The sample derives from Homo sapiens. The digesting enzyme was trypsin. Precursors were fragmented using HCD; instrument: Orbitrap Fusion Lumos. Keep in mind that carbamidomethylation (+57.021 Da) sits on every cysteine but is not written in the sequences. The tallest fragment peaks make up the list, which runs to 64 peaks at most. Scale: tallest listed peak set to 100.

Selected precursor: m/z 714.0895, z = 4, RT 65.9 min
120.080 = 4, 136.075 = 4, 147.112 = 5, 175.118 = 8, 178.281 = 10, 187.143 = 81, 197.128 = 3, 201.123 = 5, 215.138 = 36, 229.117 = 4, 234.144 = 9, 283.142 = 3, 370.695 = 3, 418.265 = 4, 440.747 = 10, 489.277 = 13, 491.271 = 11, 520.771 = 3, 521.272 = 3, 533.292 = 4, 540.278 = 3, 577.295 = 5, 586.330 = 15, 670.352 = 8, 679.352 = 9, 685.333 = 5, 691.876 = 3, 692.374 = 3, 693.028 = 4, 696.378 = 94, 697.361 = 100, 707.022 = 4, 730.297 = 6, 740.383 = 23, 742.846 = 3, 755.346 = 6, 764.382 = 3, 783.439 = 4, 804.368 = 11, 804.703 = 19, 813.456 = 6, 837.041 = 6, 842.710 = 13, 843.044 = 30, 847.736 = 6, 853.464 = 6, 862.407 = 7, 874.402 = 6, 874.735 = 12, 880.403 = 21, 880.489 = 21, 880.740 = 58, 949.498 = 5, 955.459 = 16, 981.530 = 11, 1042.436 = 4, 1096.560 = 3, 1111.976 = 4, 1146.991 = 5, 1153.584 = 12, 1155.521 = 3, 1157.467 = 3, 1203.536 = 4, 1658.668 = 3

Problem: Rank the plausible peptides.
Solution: TLLDFGCHPSLQDSEGDTPLHDAISK
Probability: 99%
Also possible: none

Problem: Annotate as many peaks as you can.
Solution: immonium F (120.080), y1+ (147.112), a2+ (187.143), b2-H2O+ (197.128), y4-NH3++ (201.123), b2+ (215.138), y2+ (234.144), y4+ (418.265), y8++ (440.747), y9++ (491.271), y5+ (533.292), y11++ (577.295), y6+ (670.352), b12++ (685.333), b13++ (742.846), y21+++ (755.346), y7+ (783.439), y22+++ (804.368), y22+++ isotope (804.703), y23+++ (842.710), y23+++ isotope (843.044), y24+++ (880.403), y8+ (880.489), y24+++ isotope (880.740), y18++ (955.459), y9+ (981.530), y10+ (1096.560), y11+ (1153.584)

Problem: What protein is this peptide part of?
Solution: E3 ubiquitin-protein ligase MIB1 (MIB1, Q86YT6), residues 548 to 573.

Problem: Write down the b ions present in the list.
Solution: b2, b12 and b13.

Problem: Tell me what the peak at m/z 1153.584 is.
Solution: Ion: y11+. m/z: 1153.584. Corresponds to the last 11 residues (GDTPLHDAISK), charge 1+.

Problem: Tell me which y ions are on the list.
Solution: y1, y2, y4, y5, y6, y7, y8, y9, y10, y11, y18, y21, y22, y23 and y24.